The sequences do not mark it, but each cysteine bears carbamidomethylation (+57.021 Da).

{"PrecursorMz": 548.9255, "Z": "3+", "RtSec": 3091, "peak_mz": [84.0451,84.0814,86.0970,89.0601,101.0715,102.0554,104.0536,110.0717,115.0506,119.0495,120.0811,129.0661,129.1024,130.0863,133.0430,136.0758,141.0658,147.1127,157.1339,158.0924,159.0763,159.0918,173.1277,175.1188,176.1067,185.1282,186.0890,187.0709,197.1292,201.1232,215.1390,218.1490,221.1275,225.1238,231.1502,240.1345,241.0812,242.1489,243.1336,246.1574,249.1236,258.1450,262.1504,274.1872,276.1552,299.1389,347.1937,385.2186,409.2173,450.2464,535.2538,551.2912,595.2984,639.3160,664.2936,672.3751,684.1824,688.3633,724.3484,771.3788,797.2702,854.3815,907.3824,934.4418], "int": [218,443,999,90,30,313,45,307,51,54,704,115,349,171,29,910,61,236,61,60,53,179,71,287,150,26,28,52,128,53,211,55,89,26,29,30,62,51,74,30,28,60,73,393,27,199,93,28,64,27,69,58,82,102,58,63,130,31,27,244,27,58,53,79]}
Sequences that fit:
1) KTDFFVGGEEGMAEK, 99%
PTMs: none; Theoretical neutral mass: 1643.7501 Da; Precursor mass error: +2.8 ppm; Matched intensity: 33%; Cleavages seen: 7 of 14; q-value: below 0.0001; Measured neutral mass: 1643.755 Da; Residues the ladder does not order: K1-F5, G7-E9, G11-M12
Fragment matches: 120.0811 [imm F] | 84.0814 [imm K-NH3] | 129.1024 [y1-H2O] | 102.0554 [imm E] | 147.1127 [y1] | 84.0451 [imm E-H2O] | 130.0863 [y1-NH3] | 639.3160 [b5] | 347.1937 [y3] | 535.2538 [y5] | 258.1450 [y2-H2O] | 664.2936 [y6] | 907.3824 [y9] | 104.0536 [imm M] | 276.1552 [y2]
Probably co-isolated: YYGYTGAFR, charge 2, m/z 549.26; its peaks: 175.1188 [y1] | 450.2464 [y4] | 551.2912 [y5] | 771.3788 [y7] | 934.4418 [y8]

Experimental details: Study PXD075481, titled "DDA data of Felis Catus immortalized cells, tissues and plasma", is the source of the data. The specimen is from Felis catus. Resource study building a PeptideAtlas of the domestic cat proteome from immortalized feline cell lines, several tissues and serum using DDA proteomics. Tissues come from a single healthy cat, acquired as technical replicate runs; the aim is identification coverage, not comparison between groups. Proteins were subjected to digestion with trypsin. Mass spectrometer: Q Exactive HF. Fragmentation method: HCD.